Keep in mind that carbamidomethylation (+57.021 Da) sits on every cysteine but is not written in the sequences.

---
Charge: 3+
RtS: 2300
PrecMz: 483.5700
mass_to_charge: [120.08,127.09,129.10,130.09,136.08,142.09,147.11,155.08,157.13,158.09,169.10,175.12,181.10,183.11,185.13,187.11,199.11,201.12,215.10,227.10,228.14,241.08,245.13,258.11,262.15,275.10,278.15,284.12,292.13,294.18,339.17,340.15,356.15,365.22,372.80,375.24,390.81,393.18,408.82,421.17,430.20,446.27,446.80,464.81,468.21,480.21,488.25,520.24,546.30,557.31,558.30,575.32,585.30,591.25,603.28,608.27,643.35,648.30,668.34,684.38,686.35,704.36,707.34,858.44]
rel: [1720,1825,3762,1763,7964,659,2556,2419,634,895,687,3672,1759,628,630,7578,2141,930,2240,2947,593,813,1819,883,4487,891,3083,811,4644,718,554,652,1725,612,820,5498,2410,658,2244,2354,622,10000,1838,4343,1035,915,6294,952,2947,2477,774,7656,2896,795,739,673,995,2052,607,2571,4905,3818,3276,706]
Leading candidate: YQEVAGPEEALSR
Reliability: very likely
Alternatives: none
Modified residues: none
Molecular formula: C62H97N17O23
Matched intensity: 55%
Source protein: Zinc finger protein 394 (ZNF394, Q53GI3)
Protein positions: 72-84
Taxon: Homo sapiens
Peak annotations:
  175.12 y1
  262.15 y2
  375.24 y3
  446.27 y4
  575.32 y5
  704.36 y6
  858.44 y8
  292.13 b2
  421.17 b3
  520.24 b4
  648.30 b6
  158.09 y1-17
  245.13 y2-17
  557.31 y5-18
  686.35 y6-18
  275.10 b2-17
  393.18 a3
  127.09 internal-GP-28
  155.08 internal-GP
  157.13 internal-AL-28
  183.11 internal-LS-18
  185.13 internal-AL
  199.11 internal-PE-28
  201.12 internal-LS
  227.10 internal-PE
  228.14 internal-VAG
  258.11 internal-QE
  284.12 internal-GPE
  356.15 internal-PEE
  136.08 immonium Y

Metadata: The sample was obtained from Homo sapiens. Proteolysis: trypsin. Precursor fragmentation: HCD.